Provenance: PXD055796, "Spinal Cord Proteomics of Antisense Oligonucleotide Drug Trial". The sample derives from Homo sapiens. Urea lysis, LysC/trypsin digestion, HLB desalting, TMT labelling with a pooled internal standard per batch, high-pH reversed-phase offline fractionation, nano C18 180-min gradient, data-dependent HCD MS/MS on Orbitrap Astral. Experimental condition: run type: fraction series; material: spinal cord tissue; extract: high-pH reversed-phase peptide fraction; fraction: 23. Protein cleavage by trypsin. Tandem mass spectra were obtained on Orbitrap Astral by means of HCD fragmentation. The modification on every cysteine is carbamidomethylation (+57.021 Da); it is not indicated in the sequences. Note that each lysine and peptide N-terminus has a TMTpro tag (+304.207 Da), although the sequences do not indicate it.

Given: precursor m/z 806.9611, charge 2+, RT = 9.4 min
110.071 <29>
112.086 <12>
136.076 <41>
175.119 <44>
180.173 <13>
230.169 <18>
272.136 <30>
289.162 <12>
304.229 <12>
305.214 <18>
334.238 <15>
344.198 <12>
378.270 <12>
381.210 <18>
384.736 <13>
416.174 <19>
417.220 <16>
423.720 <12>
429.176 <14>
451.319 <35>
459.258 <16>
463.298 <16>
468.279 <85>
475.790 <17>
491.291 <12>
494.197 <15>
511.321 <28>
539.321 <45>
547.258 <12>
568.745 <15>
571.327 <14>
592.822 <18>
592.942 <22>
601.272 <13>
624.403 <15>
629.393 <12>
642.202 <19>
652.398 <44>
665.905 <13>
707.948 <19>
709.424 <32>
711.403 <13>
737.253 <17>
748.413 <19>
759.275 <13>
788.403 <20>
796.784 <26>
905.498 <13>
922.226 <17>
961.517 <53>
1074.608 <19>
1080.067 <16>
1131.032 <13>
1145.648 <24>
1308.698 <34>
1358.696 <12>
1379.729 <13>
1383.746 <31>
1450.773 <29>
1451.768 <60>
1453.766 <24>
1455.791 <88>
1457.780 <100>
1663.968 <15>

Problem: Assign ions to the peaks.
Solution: b1 = 468.279, y9 = 961.517, b2 = 539.321, b3 = 652.398, y1 = 175.119, immonium Y = 136.076, b4 = 709.424, y2-NH3 = 272.136, a2 = 511.321, y11 = 1145.648, y7-NH3 = 788.403, y10 = 1074.608, y6 = 748.413, cleaved tag = 305.214, y3 = 417.220, a3 = 624.403, y4-NH3 = 547.258, immonium R-NH3 = 112.086, y2 = 289.162

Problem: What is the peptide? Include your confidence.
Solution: YAIGVGLAFQNR
How sure: 99%

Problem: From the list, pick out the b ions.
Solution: b1, b2, b3 and b4.